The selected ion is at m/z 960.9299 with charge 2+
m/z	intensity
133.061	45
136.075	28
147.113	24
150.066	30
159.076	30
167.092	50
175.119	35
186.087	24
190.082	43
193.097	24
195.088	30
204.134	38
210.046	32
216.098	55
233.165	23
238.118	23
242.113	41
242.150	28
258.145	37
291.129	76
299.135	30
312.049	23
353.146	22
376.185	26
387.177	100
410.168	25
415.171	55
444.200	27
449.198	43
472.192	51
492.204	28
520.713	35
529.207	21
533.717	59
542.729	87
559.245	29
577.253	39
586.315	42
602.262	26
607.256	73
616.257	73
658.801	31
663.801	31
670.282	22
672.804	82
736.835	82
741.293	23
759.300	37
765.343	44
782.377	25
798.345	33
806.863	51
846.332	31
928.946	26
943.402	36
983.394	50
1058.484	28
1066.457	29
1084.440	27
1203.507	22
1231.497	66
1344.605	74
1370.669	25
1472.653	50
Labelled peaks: y1 at 133.061, y2 at 190.082, y3 at 291.129, y5 at 449.198, y6 at 577.253, b4 at 415.171, b5 at 472.192, b6 at 529.207, b8 at 759.300, b9 at 846.332, b10 at 983.394, b10^2 at 492.204, b11 at 1084.440, b11^2 at 542.729, b12 at 1231.497, b12^2 at 616.257, b13 at 1344.605, b13^2 at 672.804, b14 at 1472.653, b14^2 at 736.835, b15^2 at 765.343, y6-18 at 559.245, y10-17 at 1058.484, b8-18 at 741.293, b11-18^2 at 533.717, b12-18^2 at 607.256, b13-18^2 at 663.801, b16-18^2 at 806.863, a2 at 193.097, a4 at 387.177, a5 at 444.200, a12 at 1203.507, int(GT) at 159.076, int(GH-28) at 167.092, int(QG) at 186.087, int(GH) at 195.088, int(GGT) at 216.098, int(LQ) at 242.150, imm Y at 136.075
Likeliest peptide: GYGHGGTESHTFLQGTTGN
How sure: almost certain, 99%
Mods: none
Calculated mass: 1919.8398 Da
Share of listed intensity explained: 71%
Cleavages seen: 14 of 18
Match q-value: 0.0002
Species: Caenorhabditis elegans
Order not shown by the fragments: G1-H4, T7-E8

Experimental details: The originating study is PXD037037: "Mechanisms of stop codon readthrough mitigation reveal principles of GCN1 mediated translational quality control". Species listed for the study: Caenorhabditis elegans and Homo sapiens. The protein sample was treated with trypsin for digestion. Setup: Q Exactive HF, HCD.